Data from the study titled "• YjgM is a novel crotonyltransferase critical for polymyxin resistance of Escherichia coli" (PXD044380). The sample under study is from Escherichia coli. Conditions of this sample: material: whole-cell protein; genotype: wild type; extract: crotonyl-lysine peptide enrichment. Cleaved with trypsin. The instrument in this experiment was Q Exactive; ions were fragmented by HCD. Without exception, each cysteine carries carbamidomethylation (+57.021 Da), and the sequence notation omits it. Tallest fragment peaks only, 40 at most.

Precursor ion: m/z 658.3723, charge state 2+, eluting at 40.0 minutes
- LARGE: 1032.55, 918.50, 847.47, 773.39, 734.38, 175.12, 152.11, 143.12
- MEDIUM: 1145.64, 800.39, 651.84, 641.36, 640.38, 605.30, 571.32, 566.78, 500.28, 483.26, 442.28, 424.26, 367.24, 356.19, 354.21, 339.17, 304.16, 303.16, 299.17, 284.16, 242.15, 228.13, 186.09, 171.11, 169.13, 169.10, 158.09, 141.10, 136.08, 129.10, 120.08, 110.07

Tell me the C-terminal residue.
Residue: arginine (R).

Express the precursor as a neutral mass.
1314.730 Da, i.e. (m/z − 1.00728) × 2.

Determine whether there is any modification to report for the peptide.
Yes, the peptide has crotonylation on K10.

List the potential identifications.
GILNALYEAK[Crotonyl]R, 99%

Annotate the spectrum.
y5 (734.38), y1 (175.12), y6 (847.47), a2 (143.12), y7 (918.50), y8 (1032.55), y4 (571.32), b2 (171.11), int LN (228.13), int LNA (299.17), immonium Y (136.08), y3 (442.28), y1-17 (158.09), y9 (1145.64), int NA (186.09), y2-17 (354.21)

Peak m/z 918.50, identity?
Peak at m/z 918.50, assigned y7: the last 7 residues (ALYEAKR), charge 1+.

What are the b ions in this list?
b2.

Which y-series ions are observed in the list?
y1, y3, y4, y5, y6, y7, y8 and y9.

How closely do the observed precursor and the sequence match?
Theoretical m/z 658.3721; mass error +0.4 ppm.